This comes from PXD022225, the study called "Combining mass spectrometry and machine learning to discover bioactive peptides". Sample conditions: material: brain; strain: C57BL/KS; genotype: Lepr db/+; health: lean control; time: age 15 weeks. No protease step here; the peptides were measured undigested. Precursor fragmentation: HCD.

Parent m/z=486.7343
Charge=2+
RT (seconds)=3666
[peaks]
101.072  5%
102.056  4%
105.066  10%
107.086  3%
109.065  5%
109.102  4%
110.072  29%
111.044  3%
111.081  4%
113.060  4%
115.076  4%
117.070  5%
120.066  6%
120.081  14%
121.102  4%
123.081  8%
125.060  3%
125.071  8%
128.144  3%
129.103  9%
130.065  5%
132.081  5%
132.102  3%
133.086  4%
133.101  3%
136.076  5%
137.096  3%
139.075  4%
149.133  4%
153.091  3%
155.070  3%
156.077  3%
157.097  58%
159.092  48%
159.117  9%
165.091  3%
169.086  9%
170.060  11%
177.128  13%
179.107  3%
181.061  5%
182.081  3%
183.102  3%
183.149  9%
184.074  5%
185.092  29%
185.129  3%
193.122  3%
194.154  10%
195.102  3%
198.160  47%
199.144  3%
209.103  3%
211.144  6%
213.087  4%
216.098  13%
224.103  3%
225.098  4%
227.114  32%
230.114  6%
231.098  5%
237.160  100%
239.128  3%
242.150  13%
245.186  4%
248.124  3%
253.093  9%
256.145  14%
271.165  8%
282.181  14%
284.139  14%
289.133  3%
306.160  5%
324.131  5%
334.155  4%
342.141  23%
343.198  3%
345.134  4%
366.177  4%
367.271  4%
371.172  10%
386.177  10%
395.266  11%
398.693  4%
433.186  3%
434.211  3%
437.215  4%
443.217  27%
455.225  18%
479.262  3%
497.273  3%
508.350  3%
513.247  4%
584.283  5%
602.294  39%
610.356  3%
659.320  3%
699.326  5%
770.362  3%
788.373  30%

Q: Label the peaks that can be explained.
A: 227.114 y2+, 342.141 y3+, 455.225 y4+, 602.294 y5+, 788.373 y6+, 443.217 y7++, 185.092 b2+, 371.172 b3+, 209.103 y2-H2O+, 324.131 y3-H2O+, 437.215 y4-H2O+, 584.283 y5-H2O+, 770.362 y6-H2O+, 434.211 y7-H2O++, 157.097 a2+, 366.177 internal IDH, 513.247 internal FIDH, 659.320 internal PWFID, 110.072 imm. H, 120.081 imm. F, 159.092 imm. W

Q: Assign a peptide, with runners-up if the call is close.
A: SPWFIDHA
Estimated probability: 99%

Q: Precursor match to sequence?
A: The error is +4.0 ppm relative to the theoretical m/z of 486.7323.

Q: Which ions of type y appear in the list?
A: y2, y3, y4, y5, y6 and y7.

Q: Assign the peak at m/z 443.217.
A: Peak m/z 443.217 -> y7++: the last 7 residues (PWFIDHA), charge 2+.